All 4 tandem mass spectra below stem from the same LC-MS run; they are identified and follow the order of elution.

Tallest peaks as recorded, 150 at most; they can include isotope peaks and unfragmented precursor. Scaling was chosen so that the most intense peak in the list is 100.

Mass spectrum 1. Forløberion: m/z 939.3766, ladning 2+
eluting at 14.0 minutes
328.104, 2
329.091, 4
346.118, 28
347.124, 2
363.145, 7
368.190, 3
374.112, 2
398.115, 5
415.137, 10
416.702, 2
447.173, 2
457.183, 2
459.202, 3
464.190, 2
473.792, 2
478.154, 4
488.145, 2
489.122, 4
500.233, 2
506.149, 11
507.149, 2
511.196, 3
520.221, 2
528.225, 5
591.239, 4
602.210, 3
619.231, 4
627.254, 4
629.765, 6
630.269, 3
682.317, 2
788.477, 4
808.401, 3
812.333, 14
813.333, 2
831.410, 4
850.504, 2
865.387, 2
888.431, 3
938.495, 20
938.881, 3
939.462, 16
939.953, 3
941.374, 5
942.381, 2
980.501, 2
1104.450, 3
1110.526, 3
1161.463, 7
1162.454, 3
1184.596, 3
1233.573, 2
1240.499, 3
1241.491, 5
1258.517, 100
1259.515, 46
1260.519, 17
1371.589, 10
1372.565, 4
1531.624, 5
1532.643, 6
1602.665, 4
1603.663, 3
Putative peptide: C[Carbamidomethyl]NAC[Carbamidomethyl]LPGYEGQYC[Carbamidomethyl]ER isolated at M+1 [0.99]
Modifications: carbamidomethylation on C1, carbamidomethylation on C4 and carbamidomethylation on C13; Matched intensity: 71%; Backbone bonds with an ion: 10 of 14; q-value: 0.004; Protein: Laminin subunit alpha-1 (Lama1, P19137); Protein's organism: Mus musculus
Annotated peaks:
  464.19 y3
  627.25 y4
  812.33 y6
  941.37 y7
  1104.45 y8
  1161.46 y9
  1258.52 y10
  629.77 y10^2
  1371.59 y11
  1531.62 y12
  1602.67 y13
  346.12 b3
  506.15 b4
  619.23 b5
  447.17 y3-NH3
  1240.50 y10-H2O
  1241.49 y10-NH3
  328.10 b3-H2O
  329.09 b3-NH3
  488.15 b4-H2O
  489.12 b4-NH3
  602.21 b5-NH3
  478.15 a4
  591.24 a5
  459.20 NAC[Carbamidomethyl]L internal
  347.12 b3+i
  507.15 b4+i
  630.27 y10^2+i
  813.33 y6+i
  942.38 y7+i
  1259.52 y10+i
  1260.52 y10+2i
  1603.66 y13+i

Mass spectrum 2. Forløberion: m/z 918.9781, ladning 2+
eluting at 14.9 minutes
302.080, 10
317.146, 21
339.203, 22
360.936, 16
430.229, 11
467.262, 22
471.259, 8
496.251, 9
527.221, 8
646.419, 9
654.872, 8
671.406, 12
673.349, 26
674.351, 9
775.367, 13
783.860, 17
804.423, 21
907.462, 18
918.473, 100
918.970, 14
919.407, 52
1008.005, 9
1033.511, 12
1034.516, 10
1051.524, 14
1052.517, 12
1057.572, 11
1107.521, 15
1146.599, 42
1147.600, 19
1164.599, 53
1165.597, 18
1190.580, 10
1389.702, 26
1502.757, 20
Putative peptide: VQQAELHTGSLPQIQST [0.90]
Modifications: none; Precursor error: +2.1 ppm; Matched intensity: 48%; Backbone bonds with an ion: 4 of 16; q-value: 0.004; Protein: Acetyl-CoA carboxylase 1 (Acaca, Q5SWU9); Protein's organism: Mus musculus
Annotated peaks:
  673.35 y6
  907.46 b8
  1051.52 b10
  1164.60 b11
  1389.70 b13
  317.15 y3-H2O
  430.23 y4-H2O
  1033.51 b10-H2O
  1146.60 b11-H2O
  918.97 precursor^2
  339.20 LPQ internal
  467.26 PQIQ internal
  674.35 y6+i
  1034.52 b10-H2O+i
  1147.60 b11-H2O+i
  1165.60 b11+i

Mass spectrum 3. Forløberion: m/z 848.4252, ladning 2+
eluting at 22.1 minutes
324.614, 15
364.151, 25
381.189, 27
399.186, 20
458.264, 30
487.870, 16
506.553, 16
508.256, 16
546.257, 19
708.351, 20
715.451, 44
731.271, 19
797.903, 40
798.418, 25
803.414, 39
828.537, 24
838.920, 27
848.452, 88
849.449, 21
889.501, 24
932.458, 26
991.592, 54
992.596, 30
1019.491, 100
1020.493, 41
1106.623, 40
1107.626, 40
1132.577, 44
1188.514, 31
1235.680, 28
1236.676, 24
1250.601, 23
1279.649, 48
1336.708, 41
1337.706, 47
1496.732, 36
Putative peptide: SLSEFLSEEVEAEVK [0.90]
Modifications: none; Precursor error: +6.4 ppm; Matched intensity: 30%; Backbone bonds with an ion: 5 of 14; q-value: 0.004; Protein: Nucleolar protein 58 (Nop58, Q6DFW4); Protein's organism: Mus musculus
Annotated peaks:
  803.41 y7
  932.46 y8
  1019.49 y9
  1132.58 y10
  1279.65 y11
  399.19 b4-H2O
  546.26 b5-H2O
  364.15 SEF internal
  1020.49 y9+i

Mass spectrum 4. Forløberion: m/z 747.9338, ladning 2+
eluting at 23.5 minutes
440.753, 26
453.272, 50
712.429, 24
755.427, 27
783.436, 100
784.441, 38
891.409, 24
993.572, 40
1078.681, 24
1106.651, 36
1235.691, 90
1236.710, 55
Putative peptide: TLRDPSLPLLELQ [0.90]
Modifications: none; Precursor error: +5.1 ppm; Matched intensity: 76%; Backbone bonds with an ion: 5 of 12; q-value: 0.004; Protein: Acetyl-CoA carboxylase 1 (Acaca, Q5SWU9); Protein's organism: Mus musculus
Annotated peaks:
  712.43 y6
  783.44 b7
  440.75 b8^2
  993.57 b9
  1106.65 b10
  1235.69 b11
  453.27 PLLE internal
  784.44 b7+i

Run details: The sample analysed here came from Mus musculus. Sample conditions: strain: EB5 mouse embryonic stem cells expressing biotinylated dCas9; material: soluble chromatin; treatment: guide RNA targeting Nanog promoter (gRNA2); extract: streptavidin affinity purification, on-bead trypsin digestion. Cleavage enzyme: trypsin. Instrument: Q Exactive, HCD.